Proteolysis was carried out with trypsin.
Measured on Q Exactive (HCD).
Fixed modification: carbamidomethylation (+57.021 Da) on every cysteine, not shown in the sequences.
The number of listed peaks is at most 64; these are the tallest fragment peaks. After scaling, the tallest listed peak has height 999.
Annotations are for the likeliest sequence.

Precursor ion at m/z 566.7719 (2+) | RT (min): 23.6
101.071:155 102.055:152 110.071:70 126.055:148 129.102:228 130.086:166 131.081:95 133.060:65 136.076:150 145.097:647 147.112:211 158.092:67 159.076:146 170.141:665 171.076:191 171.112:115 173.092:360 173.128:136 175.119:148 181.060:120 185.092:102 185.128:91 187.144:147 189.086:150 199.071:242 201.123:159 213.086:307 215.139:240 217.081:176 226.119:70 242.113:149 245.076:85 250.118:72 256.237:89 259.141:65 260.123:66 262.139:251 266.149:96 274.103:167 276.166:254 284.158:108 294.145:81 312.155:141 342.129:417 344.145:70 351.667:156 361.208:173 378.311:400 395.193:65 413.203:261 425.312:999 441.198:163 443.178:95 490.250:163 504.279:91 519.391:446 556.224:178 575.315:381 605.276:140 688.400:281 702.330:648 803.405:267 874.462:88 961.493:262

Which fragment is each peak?
102.055 = a1, 129.102 = y1-H2O, 130.086 = y1-NH3, 147.112 = y1, 189.086 = a2, 199.071 = b2-H2O, 217.081 = b2, 262.139 = y2, 312.155 = b3-H2O, 342.129 = internal-PDE, 344.145 = internal-DEV, 351.667 = y6++, 361.208 = y3, 413.203 = b4-H2O, 441.198 = internal-PDEV, 443.178 = internal-TPDE, 490.250 = y4, 556.224 = internal-PDEVD, 605.276 = y5, 702.330 = y6

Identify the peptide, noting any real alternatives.
ESITPDEVDK, probability 99%

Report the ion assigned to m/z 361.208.
The ion observed at m/z 361.208 is y3. It represents the last 3 residues (VDK), charge 1+.

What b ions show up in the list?
b2.